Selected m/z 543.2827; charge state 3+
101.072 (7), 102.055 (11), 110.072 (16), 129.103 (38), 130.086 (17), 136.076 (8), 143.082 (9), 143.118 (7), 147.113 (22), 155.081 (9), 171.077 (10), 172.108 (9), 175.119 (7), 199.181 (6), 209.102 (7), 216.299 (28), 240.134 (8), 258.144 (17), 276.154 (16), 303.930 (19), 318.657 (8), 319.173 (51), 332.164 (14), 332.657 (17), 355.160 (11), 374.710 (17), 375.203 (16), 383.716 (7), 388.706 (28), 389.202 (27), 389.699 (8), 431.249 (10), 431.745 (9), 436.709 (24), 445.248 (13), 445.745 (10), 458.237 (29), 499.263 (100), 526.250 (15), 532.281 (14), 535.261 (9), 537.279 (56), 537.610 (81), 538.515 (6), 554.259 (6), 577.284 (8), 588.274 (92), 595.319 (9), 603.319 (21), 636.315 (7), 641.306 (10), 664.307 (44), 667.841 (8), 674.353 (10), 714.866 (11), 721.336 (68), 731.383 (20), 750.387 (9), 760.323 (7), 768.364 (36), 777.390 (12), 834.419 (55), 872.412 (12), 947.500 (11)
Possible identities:
1. QASKEHLLGSTAEEK, 99%
Formula: C68H114N20O26
Source protein: Eukaryotic translation elongation factor 1 epsilon-1 (Eef1e1, Q9D1M4)
Taxon: Mus musculus
Stretches of unproven order: S3-H6, T11-E13
Interpreted peaks: {"a1": 101.072, "immonium E": 102.055, "immonium H": 110.072, "y1-H2O": 129.103, "y1-NH3": 130.086, "y1": 147.113, "a2": 172.108, "y2-H2O": 258.144, "y2": 276.154, "b6-H2O^2": 332.164, "y6^2": 332.657, "b7-H2O^2": 388.706, "b7-NH3^2": 389.202, "b8-H2O^2": 445.248, "b8-NH3^2": 445.745, "prec-H2O^3": 537.279, "prec-NH3^3": 537.610, "y5": 577.284, "b12-H2O^2": 603.319, "y6": 664.307, "b13-H2O^2": 667.841, "y13^2": 714.866, "y7": 721.336, "y14^2": 750.387, "b7-NH3": 777.390, "y8": 834.419, "y9": 947.500}

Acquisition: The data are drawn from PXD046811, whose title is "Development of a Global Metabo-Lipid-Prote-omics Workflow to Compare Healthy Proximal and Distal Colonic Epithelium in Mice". Derived from Mus musculus. Sample details: genotype: wild type; health: healthy. Protease: trypsin. Which instrument and fragmentation? Q Exactive HF-X and HCD.